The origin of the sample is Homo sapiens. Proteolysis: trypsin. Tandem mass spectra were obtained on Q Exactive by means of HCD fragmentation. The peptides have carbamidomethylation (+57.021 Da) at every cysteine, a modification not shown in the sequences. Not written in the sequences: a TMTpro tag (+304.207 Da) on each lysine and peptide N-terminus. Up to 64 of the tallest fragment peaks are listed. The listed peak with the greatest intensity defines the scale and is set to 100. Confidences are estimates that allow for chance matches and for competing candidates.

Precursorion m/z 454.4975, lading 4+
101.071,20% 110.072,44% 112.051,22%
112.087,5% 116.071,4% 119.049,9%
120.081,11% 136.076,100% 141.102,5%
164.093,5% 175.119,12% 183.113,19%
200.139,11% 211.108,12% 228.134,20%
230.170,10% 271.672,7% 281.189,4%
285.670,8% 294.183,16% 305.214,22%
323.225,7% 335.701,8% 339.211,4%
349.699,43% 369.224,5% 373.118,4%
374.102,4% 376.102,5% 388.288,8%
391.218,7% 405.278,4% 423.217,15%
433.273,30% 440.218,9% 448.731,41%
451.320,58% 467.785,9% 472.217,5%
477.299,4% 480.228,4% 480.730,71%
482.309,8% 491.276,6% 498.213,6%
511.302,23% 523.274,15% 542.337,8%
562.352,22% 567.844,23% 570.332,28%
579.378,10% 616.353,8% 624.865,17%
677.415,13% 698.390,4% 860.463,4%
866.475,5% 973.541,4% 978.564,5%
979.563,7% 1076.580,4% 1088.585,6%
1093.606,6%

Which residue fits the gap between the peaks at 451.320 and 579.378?
The separation is 128.058, consistent with glutamine (Q) at residue mass 128.059.

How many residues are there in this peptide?
Residue count: 9.

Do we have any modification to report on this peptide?
Yes. To be listed: oxidation on M4.

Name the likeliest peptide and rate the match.
1) QHQM(ox)DIYQK (99%)

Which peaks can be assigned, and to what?
imm. Q at 101.071 | imm. H at 110.072 | imm. Y at 136.076 | b_2^2+ at 285.670 | cleaved tag at 305.214 | b_3^2+ at 349.699 | a_1 at 405.278 | b_4^2+ at 423.217 | b_1 at 433.273 | y_1 at 451.320 | b_5-NH3^2+ at 472.217 | b_5^2+ at 480.730 | a_2 at 542.337 | y_2-NH3 at 562.352 | b_2 at 570.332 | y_2 at 579.378 | b_3 at 698.390